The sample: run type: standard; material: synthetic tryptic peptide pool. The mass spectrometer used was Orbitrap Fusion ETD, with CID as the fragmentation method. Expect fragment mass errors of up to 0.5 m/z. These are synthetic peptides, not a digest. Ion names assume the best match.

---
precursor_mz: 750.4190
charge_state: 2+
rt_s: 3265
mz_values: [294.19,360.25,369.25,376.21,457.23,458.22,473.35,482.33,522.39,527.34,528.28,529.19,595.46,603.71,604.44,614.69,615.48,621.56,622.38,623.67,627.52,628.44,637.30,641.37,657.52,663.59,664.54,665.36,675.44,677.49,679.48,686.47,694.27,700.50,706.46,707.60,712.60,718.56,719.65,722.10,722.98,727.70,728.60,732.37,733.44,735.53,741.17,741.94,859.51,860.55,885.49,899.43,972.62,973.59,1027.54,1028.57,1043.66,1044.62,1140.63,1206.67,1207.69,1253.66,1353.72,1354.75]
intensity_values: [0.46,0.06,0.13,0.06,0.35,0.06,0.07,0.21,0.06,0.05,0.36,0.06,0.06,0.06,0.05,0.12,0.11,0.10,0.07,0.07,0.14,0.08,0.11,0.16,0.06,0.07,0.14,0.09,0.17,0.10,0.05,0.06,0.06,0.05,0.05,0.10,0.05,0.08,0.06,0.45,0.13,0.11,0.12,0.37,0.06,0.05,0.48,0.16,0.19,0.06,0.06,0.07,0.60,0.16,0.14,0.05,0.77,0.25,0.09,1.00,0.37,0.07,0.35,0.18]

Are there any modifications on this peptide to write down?
No modification to report.

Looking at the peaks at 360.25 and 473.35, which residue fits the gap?
The residue mass of leucine or isoleucine (L/I) is 113.08, which matches the gap of 113.10.

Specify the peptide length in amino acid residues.
12 residues long.

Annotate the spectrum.
y2 +FQ = 294.19 | y3 +Y = 457.23 | y4 +A = 528.28 | y5 +L = 641.37 | y7 +EE = 899.43 | y8 +K = 1027.54 | y9 +L = 1140.63 | y10 +L = 1253.66 | y10++ = 627.52 | b3 +VFL = 360.25 | b4 +L = 473.35 | b7 +KEE = 859.51 | b8 +L = 972.62 | b9 +A = 1043.66 | b9++ = 522.39 | b10 +Y = 1206.67 | b11 +F = 1353.72 | b11++ = 677.49 | b6-H2O = 712.60 | prec-H2O++ = 741.17 | y3 M+1 = 458.22 | y4 M+1 = 529.19 | b7 M+1 = 860.55 | b8 M+1 = 973.59 | y8 M+1 = 1028.57 | b9 M+1 = 1044.62 | b10 M+1 = 1207.69 | b11 M+1 = 1354.75

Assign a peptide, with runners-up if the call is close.
VFLLKEELAYFQ (99%)

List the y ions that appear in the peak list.
y2, y3, y4, y5, y7, y8, y9 and y10.